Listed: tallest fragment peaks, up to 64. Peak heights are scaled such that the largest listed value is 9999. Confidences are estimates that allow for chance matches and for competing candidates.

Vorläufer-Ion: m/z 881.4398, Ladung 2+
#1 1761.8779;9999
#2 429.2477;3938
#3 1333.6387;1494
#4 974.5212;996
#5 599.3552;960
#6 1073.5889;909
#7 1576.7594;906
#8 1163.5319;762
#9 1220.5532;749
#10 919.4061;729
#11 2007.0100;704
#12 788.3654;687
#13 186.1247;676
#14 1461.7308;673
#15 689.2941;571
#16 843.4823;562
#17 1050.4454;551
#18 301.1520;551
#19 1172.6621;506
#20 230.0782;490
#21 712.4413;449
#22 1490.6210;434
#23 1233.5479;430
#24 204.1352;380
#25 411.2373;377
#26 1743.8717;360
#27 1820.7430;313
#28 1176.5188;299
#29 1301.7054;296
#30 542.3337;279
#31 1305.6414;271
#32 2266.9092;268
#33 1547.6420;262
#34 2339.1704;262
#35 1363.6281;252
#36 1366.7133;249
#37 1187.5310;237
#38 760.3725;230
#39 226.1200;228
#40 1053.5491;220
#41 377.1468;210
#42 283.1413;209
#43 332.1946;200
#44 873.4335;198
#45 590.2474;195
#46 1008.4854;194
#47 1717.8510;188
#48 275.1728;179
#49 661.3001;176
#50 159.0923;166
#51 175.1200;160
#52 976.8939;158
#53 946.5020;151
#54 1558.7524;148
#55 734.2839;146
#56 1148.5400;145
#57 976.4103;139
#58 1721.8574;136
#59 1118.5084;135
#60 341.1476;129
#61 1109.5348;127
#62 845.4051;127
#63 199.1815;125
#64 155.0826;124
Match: K(cam)DC(cam)EVVMMIGLPGAGK (65%) / (cam)-KDC(cam)EVVMMIGLPGAGK (25%)
The fragments leave the site open.
Protein: Heterogeneous nuclear ribonucleoprotein U (HNRNPU, Q00839) | Protein's organism: Homo sapiens | Neutral mass: 1760.865 Da
What each peak is (top candidate): 155.0826 = internal PG, 186.1247 = y2-H2O, 204.1352 = y2, 226.1200 = internal PGA, 275.1728 = y3, 283.1413 = b2-H2O, 301.1520 = b2, 332.1946 = y4, 429.2477 = y5, 542.3337 = y6, 599.3552 = y7, 661.3001 = a5, 689.2941 = b5, 712.4413 = y8, 760.3725 = a6, 788.3654 = b6, 843.4823 = y9, 919.4061 = b7, 974.5212 = y10, 1050.4454 = b8, 1073.5889 = y11, 1163.5319 = b9, 1172.6621 = y12, 1220.5532 = b10, 1301.7054 = y13, 1305.6414 = a11, 1333.6387 = b11, 1461.7308 = y14, 1558.7524 = b14, 1576.7594 = y15, 1761.8779 = prec

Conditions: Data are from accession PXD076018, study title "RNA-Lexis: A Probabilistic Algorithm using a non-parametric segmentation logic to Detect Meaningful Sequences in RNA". Taxonomy: Homo sapiens. Digestion: trypsin. Mass spectrometer used: Orbitrap Exploris 480. Fragment peaks have been charge-reduced to 1+ wherever their charge could be determined.